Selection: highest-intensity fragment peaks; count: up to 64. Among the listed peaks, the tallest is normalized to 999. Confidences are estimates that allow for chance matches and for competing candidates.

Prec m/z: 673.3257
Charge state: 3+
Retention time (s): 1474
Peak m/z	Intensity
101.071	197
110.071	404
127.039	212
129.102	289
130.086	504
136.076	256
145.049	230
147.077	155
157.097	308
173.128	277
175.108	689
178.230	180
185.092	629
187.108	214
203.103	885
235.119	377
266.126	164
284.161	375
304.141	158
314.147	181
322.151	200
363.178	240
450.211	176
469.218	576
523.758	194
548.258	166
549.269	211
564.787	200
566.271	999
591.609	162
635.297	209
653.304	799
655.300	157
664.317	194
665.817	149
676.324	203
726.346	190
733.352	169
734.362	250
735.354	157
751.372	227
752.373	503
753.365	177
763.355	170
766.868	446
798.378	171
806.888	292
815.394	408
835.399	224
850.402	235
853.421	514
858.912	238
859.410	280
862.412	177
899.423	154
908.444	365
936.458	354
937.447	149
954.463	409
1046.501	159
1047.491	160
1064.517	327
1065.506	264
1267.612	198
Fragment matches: y(1) +Q (147.08), y(4) +HQG (469.22), y(5) +P (566.27), y(6) +S (653.30), y(7) +V (752.37), y(8) +T (853.42), y(9) +T (954.46), y(12) +GQQ (1267.61), y(14)++ +HQ (766.87), y(15)++ +P (815.39), y(16)++ +S (858.91), y(17)++ +V (908.44), b(2) +TT (203.10), b(7) (751.37), b(9) +GQ (936.46), b(10) +Q (1064.52), y(3)-H2O (314.15), y(6)-H2O (635.30), y(7)-H2O (734.36), y(9)-NH3 (937.45), y(10)-NH3 (1065.51), y(15)-NH3++ (806.89), y(16)-NH3++ (850.40), b(2)-H2O (185.09), b(3)-H2O (284.16), b(10)-H2O (1046.50), b(10)-NH3 (1047.49), b(10)-H2O++ (523.76), a(2) (175.11), internal VS (187.11), internal PH (235.12), internal HQ (266.13), internal SPH-H2O (304.14), internal SPH (322.15), internal PHQ (363.18), internal SPHQ (450.21), internal PHQGQ (548.26), internal PHQGQQ (676.32), Imm-Q (101.07), Imm-H (110.07), y(16)++ M+1 (859.41)
Leading candidate: TTVSPHQGQQTTVSPHQGQ [99%]
Elemental formula: C83H132N28O31 | Monoisotopic mass: 2016.9613 Da | Error: -3.0 ppm | Cleavages seen: 13 of 18 | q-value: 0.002

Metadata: The study's record names Hordeum vulgare subsp. vulgare and Komagataella phaffii. Measurement was carried out with no protease digestion. Spectra were recorded on Orbitrap Fusion Lumos using HCD fragmentation.